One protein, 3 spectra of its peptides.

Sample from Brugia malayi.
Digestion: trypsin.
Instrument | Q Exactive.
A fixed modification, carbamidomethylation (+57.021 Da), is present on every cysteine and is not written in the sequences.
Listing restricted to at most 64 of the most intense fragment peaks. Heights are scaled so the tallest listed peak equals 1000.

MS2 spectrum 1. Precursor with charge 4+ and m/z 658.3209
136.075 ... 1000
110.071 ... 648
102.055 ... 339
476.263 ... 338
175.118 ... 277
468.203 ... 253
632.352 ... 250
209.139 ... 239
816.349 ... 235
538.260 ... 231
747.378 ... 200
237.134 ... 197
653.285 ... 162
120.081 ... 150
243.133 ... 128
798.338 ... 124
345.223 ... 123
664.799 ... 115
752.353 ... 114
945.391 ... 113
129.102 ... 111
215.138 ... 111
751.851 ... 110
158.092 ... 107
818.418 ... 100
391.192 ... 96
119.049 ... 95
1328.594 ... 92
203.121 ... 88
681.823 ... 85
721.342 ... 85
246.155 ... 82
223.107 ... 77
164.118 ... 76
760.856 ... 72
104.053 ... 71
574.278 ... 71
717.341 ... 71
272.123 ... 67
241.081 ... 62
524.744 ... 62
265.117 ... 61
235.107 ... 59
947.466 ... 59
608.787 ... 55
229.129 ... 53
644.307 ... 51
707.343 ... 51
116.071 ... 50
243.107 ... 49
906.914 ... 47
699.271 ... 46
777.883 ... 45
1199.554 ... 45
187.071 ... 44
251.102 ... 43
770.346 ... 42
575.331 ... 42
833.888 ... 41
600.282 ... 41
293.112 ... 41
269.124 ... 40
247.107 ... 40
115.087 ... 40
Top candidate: IENQEGVDKADEIIEEADGVMVAR
Posterior probability: 0.99
Fragment annotation: E immonium = 102.055, M immonium = 104.053, y1-17 = 158.092, y1 = 175.118, a2 = 215.138, y2-17 = 229.129, b2 = 243.133, y2 = 246.155, internal GVD = 272.123, y3 = 345.223, b4-17 = 468.203, y4 = 476.263, y5 = 575.331, b11^2 = 600.282, y6 = 632.352, b6-18 = 653.285, b12^2 = 664.799, b13^2 = 721.342, y7 = 747.378, b7-18 = 752.353, b14^2 = 777.883, y8 = 818.418, b15-17^2 = 833.888, y9 = 947.466, b11 = 1199.554, b12 = 1328.594

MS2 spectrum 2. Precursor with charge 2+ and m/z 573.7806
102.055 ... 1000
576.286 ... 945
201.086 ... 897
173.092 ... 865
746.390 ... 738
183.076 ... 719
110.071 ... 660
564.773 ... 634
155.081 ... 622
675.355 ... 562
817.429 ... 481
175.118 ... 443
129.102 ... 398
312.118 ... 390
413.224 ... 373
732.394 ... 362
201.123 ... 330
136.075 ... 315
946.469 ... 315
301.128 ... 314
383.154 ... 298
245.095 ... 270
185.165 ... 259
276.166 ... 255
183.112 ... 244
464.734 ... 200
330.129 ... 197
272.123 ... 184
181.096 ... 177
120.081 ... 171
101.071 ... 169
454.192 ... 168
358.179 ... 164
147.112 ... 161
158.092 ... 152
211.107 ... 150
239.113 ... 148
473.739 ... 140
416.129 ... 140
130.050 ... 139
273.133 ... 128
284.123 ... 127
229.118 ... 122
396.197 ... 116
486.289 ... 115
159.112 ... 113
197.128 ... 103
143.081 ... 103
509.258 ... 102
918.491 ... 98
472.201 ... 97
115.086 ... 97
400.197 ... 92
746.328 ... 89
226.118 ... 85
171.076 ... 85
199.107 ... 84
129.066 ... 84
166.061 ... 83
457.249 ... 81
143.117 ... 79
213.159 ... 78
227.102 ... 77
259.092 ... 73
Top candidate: EAEAAVYHTR
Posterior probability: 0.99
Fragment annotation: a1 = 102.055, H immonium = 110.071, internal AA-28 = 115.086, Y immonium = 136.075, internal AA = 143.081, y1-17 = 158.092, a2 = 173.092, y1 = 175.118, b2-18 = 183.076, b2 = 201.086, internal HT = 239.113, internal AEA = 272.123, internal YH-28 = 273.133, y2 = 276.166, internal YH = 301.128, b3-18 = 312.118, b3 = 330.129, b4-18 = 383.154, y3-17 = 396.197, internal VYH = 400.197, y3 = 413.224, b5-18 = 454.192, y8-18^2 = 464.734, b5 = 472.201, y8^2 = 473.739, y9^2 = 509.258, parent-18^2 = 564.773, y4 = 576.286, y5 = 675.355, y6 = 746.390, y7 = 817.429, y8 = 946.469

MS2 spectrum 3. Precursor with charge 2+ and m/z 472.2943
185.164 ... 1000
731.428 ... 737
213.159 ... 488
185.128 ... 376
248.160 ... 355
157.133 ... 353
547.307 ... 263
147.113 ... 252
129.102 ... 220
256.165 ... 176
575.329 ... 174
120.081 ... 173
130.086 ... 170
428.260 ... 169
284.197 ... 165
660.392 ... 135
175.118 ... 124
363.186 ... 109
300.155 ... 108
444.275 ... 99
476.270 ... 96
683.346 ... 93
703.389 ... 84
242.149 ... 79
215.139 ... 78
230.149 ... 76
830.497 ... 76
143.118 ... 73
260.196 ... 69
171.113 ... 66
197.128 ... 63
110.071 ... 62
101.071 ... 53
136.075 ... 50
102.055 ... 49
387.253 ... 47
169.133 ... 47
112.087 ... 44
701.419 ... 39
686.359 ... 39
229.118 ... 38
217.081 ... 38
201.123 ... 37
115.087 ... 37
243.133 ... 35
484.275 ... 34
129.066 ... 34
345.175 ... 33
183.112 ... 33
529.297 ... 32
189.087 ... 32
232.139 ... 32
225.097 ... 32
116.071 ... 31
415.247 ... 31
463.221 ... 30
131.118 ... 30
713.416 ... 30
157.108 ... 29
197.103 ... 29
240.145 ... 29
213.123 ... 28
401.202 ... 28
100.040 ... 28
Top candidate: LVAIALDTK
Posterior probability: 0.99
Fragment annotation: y1-18 = 129.102, y1-17 = 130.086, internal VA-28 = 143.118, y1 = 147.113, internal AI-28 = 157.133, internal VA = 171.113, internal AI = 185.128, a2 = 185.164, internal DT-28 = 189.087, internal LD-28 = 201.123, b2 = 213.159, internal DT = 217.081, internal LD = 229.118, y2-18 = 230.149, y2 = 248.160, internal AIA = 256.165, b3 = 284.197, internal ALD = 300.155, y3-18 = 345.175, y3 = 363.186, internal ALDT = 401.202, y4 = 476.270, y5-18 = 529.297, y5 = 547.307, y6 = 660.392, y7-18 = 713.416, y7 = 731.428, y8 = 830.497

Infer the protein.
Pyruvate kinase (Bma-pyk-1, A0A0K0JAY7).

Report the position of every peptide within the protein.
LVAIALDTK (132-140), IENQEGVDKADEIIEEADGVMVAR (296-319), EAEAAVYHTR (409-418).

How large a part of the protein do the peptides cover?
Of the 556 residues in the protein, the peptides cover 43, or 8%.